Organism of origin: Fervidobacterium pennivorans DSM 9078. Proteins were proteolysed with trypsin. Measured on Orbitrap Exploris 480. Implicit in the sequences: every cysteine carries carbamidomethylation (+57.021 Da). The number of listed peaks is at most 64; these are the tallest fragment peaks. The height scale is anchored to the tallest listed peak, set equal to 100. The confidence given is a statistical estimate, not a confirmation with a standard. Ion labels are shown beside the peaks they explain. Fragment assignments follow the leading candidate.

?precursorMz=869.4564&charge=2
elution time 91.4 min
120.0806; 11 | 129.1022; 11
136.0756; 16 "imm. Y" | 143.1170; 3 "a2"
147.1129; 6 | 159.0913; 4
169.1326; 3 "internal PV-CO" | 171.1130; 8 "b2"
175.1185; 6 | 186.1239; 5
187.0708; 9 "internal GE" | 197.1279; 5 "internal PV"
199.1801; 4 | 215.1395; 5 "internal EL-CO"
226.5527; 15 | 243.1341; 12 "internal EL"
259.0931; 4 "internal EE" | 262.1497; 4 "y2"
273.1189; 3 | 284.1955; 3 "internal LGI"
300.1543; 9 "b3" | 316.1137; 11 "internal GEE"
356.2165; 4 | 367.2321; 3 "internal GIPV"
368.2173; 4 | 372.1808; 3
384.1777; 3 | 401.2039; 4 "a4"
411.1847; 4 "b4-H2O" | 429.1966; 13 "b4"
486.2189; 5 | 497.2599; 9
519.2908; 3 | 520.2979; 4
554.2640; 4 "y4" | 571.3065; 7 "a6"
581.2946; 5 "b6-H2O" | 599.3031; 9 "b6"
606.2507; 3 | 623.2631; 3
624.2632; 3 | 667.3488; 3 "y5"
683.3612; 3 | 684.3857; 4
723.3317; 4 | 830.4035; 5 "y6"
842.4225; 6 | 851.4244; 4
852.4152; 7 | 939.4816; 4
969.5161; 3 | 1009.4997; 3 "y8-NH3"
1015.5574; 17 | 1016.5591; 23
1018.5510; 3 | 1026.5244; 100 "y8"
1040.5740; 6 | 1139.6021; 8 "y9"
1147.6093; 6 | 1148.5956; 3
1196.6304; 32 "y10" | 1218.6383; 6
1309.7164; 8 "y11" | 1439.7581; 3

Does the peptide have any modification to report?
The answer is no.

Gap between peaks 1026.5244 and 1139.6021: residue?
For a gap of 113.0777, the match is leucine or isoleucine (L/I), with residue mass 113.0841.

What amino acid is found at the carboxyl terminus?
Serine, symbol S.

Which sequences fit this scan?
- IGEELGIPVYLYERS (high)

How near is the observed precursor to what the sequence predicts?
From the calculated m/z, 869.4565, an error of -0.1 ppm follows.